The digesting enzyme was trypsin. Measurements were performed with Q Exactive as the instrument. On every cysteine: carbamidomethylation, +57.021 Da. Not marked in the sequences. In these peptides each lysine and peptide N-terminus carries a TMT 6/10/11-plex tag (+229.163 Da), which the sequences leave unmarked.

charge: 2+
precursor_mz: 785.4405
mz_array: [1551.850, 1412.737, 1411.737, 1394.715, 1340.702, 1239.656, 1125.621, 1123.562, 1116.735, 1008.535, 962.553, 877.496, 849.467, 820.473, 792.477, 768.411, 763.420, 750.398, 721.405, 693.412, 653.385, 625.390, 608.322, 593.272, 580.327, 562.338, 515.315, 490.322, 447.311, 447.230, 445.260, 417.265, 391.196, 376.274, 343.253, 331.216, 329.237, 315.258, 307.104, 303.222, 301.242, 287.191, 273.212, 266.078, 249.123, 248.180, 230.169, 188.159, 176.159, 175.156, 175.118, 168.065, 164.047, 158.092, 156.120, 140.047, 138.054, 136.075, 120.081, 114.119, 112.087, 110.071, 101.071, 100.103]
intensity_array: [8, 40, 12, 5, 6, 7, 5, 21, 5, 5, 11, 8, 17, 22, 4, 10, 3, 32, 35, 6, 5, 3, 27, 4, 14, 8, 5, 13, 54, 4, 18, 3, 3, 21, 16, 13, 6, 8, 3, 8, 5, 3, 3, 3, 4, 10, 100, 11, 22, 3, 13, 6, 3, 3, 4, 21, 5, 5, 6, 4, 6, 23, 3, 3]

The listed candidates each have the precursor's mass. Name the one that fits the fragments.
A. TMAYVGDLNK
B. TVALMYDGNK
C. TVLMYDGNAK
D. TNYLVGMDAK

The answer is D.

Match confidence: 0.99
Fragment annotation: Y immonium = 136.075 | whole tag = 230.169 | a1 = 303.222 | b1 = 331.216 | y1 = 376.274 | internal NYL = 391.196 | a2 = 417.265 | b2 = 445.260 | y2 = 447.311 | y3 = 562.338 | a3 = 580.327 | b3 = 608.322 | a4 = 693.412 | b4 = 721.405 | y5 = 750.398 | a5 = 792.477 | b5 = 820.473 | y6 = 849.467 | b6 = 877.496 | y7 = 962.553 | b7 = 1008.535 | b8 = 1123.562 | y8 = 1125.621 | y9 = 1239.656